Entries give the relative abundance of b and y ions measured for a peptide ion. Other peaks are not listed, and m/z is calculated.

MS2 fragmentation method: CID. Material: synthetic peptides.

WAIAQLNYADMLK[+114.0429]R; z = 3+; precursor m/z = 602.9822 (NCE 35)
175.119   3 <y1> | 258.124   18 <b2> | 331.194   4 <y4^2> | 371.208   9 <b3> |
388.708   6 <y5^2> | 417.257   17 <y2> | 424.226   3 <y6^2> | 442.245   3 <b4> |
505.758   10 <y7^2> | 530.341   25 <y3> | 562.779   15 <y8^2> | 570.303   7 <b5> |
619.322   10 <y9^2> | 661.381   8 <y4> | 683.388   12 <b6> | 718.869   37 <y11^2> |
775.411   100 <y12^2> | 776.408   51 <y5> | 797.430   21 <b7> | 810.930   19 <y13^2> |
816.914   7 <b13^2> | 847.445   41 <y6> | 960.494   5 <b8> | 1010.509   3 <y7> |
1124.552   2 <y8> | 1146.558   4 <b10> | 1277.598   2 <b11>

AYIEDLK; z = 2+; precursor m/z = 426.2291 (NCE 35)
235.108   33 <b2> | 260.197   10 <y2> | 309.179   3 <y5^2> | 348.192   7 <b3> |
375.224   2 <y3> | 390.711   3 <y6^2> | 504.266   20 <y4> | 592.261   8 <b5> |
617.350   100 <y5> | 780.414   2 <y6>

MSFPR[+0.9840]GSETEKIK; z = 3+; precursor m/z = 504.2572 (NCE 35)
219.080   8 <b2> | 366.148   2 <b3> | 446.243   8 <y8^2> | 573.312   64 <y10^2> |
618.382   2 <y5> | 626.287   3 <b11^2> | 646.846   93 <y11^2> | 682.829   6 <b12^2> |
690.362   100 <y12^2> | 891.478   3 <y8>

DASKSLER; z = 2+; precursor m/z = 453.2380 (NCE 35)
175.119   12 <y1> | 187.071   9 <b2> | 201.603   2 <b4^2> | 274.103   5 <b3> |
304.162   6 <y2> | 316.690   12 <y5^2> | 360.206   56 <y6^2> | 366.182   3 <b7^2> |
395.725   100 <y7^2> | 402.198   4 <b4> | 417.246   16 <y3> | 489.230   4 <b5> |
504.278   91 <y4> | 602.314   2 <b6> | 632.373   18 <y5> | 719.405   18 <y6> |
731.357   6 <b7>

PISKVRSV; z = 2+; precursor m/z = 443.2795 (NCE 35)
211.144   17 <b2> | 298.176   6 <b3> | 338.211   12 <y6^2> | 341.224   5 <b6^2> |
361.219   6 <y3> | 384.740   4 <b7^2> | 394.753   16 <y7^2> | 426.271   4 <b4> |
460.288   18 <y4> | 525.340   1 <b5> | 588.383   11 <y5> | 675.415   100 <y6> |
788.499   6 <y7>

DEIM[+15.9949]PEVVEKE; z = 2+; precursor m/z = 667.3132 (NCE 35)
245.077   9 <b2> | 276.155   9 <y2> | 358.161   10 <b3> | 366.692   3 <y6^2> |
405.198   12 <y3> | 415.219   4 <y7^2> | 488.736   3 <y8^2> | 504.266   20 <y4> |
505.196   39 <b4> | 545.278   35 <y9^2> | 593.787   29 <b10^2> | 602.249   1 <b5> |
603.335   27 <y5> | 609.800   100 <y10^2> | 731.292   4 <b6> | 732.377   3 <y6> |
829.430   98 <y7> | 830.360   42 <b7> | 929.428   17 <b8> | 976.466   32 <y8> |
1058.471   21 <b9> | 1089.550   8 <y9> | 1186.566   4 <b10>

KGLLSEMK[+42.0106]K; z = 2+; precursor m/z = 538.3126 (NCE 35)
186.124   2 <b2> | 299.208   10 <b3> | 317.218   12 <y2> | 412.292   21 <b4> |
445.754   1 <y7^2> | 448.259   22 <y3> | 465.260   2 <b8^2> | 499.324   5 <b5> |
577.301   12 <y4> | 628.366   12 <b6> | 664.333   59 <y5> | 759.407   12 <b7> |
777.417   35 <y6> | 890.502   15 <y7> | 929.512   41 <b8> | 947.523   100 <y8>

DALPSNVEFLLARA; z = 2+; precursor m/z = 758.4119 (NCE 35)
246.156   1 <y2> | 300.155   3 <b3> | 317.193   3 <y3> | 430.277   5 <y4> |
543.361   2 <y5> | 608.838   100 <y11^2> | 665.380   14 <y12^2> | 690.430   4 <y6> |
697.352   3 <b7> | 713.888   16 <b13^2> | 819.472   8 <y7> | 918.541   2 <y8> |
973.463   1 <b9> | 1032.584   1 <y9> | 1086.547   3 <b10> | 1119.616   1 <y10> |
1199.631   3 <b11> | 1216.668   23 <y11> | 1270.668   2 <b12>